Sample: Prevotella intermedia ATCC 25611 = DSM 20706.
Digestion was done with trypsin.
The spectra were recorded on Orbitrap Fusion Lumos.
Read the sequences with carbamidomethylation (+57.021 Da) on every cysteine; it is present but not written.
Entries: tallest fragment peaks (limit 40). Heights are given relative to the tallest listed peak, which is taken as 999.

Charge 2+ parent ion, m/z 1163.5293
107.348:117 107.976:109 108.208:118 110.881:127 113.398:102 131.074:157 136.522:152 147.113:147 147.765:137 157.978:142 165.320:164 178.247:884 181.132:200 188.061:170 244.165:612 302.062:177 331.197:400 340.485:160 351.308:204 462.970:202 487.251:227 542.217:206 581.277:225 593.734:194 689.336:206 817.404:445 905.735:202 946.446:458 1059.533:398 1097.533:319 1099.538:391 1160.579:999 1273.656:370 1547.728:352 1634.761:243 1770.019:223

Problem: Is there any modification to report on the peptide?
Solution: Yes. Modification list: oxidation on M4.

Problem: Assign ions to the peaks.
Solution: 147.113 is y1, 244.165 is y2, 331.197 is y3, 689.336 is y7, 817.404 is y8, 946.446 is y9, 1059.533 is y10, 1160.579 is y11, 1273.656 is y12, 1547.728 is y14, 1634.761 is y15

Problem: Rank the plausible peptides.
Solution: {"LSTM[Oxidation]NESNCITLEQGEATSPK": "near certain, 99%"}

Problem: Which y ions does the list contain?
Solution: y1, y2, y3, y7, y8, y9, y10, y11, y12, y14 and y15.

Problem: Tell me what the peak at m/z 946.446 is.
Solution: Peak m/z 946.446 -> y9: the last 9 residues (EQGEATSPK), charge 1+.